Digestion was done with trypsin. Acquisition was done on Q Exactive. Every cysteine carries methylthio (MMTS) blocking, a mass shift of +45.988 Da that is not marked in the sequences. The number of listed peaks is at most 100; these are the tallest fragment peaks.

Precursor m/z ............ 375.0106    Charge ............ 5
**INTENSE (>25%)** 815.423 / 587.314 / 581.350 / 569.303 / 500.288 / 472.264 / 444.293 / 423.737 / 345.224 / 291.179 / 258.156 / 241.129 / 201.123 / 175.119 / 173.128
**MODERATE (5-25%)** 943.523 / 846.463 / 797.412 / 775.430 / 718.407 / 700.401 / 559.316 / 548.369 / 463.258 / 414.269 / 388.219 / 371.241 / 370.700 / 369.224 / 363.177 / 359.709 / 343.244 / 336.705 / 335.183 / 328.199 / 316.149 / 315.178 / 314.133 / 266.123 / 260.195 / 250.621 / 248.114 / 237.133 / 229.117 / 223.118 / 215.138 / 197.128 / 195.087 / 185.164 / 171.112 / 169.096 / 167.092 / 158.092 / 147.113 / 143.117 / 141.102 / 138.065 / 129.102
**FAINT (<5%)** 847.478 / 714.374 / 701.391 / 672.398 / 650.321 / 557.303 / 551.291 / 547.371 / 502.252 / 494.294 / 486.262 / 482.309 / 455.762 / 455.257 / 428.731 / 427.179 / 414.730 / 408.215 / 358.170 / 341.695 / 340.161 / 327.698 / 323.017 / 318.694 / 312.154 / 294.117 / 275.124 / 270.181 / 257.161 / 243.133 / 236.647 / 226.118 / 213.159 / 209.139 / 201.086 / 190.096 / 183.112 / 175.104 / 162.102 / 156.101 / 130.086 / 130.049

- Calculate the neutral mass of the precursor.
  The neutral mass is 1870.017 Da, from (m/z − 1.00728) × 5.

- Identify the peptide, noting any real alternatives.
  TRLESLDIPAGHHVAVR (0.99)

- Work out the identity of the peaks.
  141.102 = internal PA-CO | 143.117 = internal VA-CO | 158.092 = y1-NH3+ | 167.092 = internal GH-CO | 169.096 = internal PA | 171.112 = internal VA | 173.128 = internal SL-CO | 175.119 = y1+ | 183.112 = internal SL-H2O | 195.087 = internal GH | 201.123 = internal SL | 209.139 = internal HV-CO | 215.138 = internal LE-CO | 226.118 = internal PAG | 229.117 = internal LD | 237.133 = internal HV | 241.129 = b2-NH3+ | 243.133 = internal LE | 257.161 = y2-NH3+ | 258.156 = b2+ | 266.123 = internal AGH | 270.181 = internal VAV | 275.124 = internal HH | 291.179 = y5++ | 315.178 = y9+++ | 316.149 = internal SLD | 328.199 = y3-NH3+ | 341.695 = b6-H2O++ | 343.244 = a3+ | 345.224 = y3+ | 359.709 = y6++ | 363.177 = internal PAGH | 371.241 = b3+ | 388.219 = y7++ | 408.215 = b7++ | 423.737 = y8++ | 444.293 = y4+ | 472.264 = y9++ | 486.262 = internal RLES | 559.316 = a5+ | 569.303 = b5-H2O+ | 581.350 = y5+ | 587.314 = b5+ | 672.398 = a6+ | 700.401 = b6+ | 714.374 = b13++ | 718.407 = y6+ | 775.430 = y7+ | 797.412 = b7-H2O+ | 815.423 = b7+ | 846.463 = y8+ | 943.523 = y9+

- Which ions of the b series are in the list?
  b2, b3, b5, b6, b7 and b13.

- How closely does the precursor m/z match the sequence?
  The theoretical m/z is 375.0107, which gives an error of -0.4 ppm.

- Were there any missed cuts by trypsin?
  1 (after R2).

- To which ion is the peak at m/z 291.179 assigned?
  The peak at m/z 291.179 is the ion y5++, which here means the last 5 residues (HVAVR), charge 2+.